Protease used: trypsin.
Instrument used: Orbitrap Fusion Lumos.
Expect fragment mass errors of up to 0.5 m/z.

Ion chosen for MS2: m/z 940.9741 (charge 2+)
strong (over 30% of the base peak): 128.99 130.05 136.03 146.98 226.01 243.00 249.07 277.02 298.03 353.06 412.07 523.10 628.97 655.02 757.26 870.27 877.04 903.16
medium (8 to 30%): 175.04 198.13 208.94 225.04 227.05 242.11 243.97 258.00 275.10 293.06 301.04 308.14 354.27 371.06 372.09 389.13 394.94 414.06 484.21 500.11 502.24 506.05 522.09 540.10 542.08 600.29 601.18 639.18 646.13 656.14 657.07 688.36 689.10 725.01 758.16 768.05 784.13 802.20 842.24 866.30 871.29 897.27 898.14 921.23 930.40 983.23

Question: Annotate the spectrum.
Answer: 146.98 -> y1 | 275.10 -> y2 | 389.13 -> y3 | 502.24 -> y4 | 688.36 -> y5 | 802.20 -> y6 | 930.40 -> y7 | 277.02 -> b2 | 128.99 -> y1-H2O | 258.00 -> y2-NH3 | 371.06 -> y3-H2O | 372.09 -> y3-NH3 | 484.21 -> y4-H2O | 249.07 -> a2 | 136.03 -> Y immonium

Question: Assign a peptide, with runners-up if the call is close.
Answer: LYEDSDDLKNWINKK
P(correct): 0.99

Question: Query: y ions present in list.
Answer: y1, y2, y3, y4, y5, y6 and y7.

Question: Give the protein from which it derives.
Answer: Spectrin alpha chain, erythrocytic 1 (SPTA1, P02549), residues 587 to 601.